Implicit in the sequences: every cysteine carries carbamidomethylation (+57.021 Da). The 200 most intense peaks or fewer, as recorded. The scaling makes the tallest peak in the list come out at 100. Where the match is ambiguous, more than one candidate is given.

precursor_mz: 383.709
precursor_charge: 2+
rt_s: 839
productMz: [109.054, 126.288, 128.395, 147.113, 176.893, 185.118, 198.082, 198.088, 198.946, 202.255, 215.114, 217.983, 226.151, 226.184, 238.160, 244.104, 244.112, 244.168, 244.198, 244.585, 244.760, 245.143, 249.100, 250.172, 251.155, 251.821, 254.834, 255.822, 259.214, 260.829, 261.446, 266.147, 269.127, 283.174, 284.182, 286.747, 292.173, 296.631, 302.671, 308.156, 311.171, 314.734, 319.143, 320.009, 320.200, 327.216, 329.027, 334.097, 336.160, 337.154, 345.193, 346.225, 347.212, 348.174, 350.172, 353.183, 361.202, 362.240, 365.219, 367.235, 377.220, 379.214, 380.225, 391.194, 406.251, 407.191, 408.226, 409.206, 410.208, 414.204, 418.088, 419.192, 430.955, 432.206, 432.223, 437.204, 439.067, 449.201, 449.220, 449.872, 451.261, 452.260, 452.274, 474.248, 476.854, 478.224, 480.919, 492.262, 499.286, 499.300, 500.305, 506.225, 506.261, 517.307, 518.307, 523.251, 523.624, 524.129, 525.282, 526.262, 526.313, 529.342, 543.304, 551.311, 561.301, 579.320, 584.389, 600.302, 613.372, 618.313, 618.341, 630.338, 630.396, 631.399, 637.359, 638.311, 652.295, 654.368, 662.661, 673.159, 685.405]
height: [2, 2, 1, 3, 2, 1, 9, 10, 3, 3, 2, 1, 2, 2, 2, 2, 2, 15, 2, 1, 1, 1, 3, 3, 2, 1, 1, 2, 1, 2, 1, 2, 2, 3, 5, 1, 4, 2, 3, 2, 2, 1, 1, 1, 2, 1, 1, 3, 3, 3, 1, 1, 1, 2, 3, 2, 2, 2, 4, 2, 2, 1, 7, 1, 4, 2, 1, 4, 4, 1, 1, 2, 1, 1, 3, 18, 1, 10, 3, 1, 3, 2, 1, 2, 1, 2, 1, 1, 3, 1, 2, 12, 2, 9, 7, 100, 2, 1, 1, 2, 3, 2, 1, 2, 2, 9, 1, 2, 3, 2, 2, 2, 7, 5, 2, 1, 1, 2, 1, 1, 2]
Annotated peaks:
- 147.113: y1
- 244.168: y2
- 637.359: y6
- 523.251: b5
- 337.154: b3-H2O
- 506.225: b5-NH3
Proposed sequence: EQPPAPK [about even]

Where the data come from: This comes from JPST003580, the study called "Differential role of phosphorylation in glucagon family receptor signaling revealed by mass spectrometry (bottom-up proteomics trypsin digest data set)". The sample originates from Homo sapiens. Sample conditions: strain: FreeStyle 293-F; material: cells; treatment: vehicle (DMSO); time: 10 min. Peptides were produced with trypsin as the protease.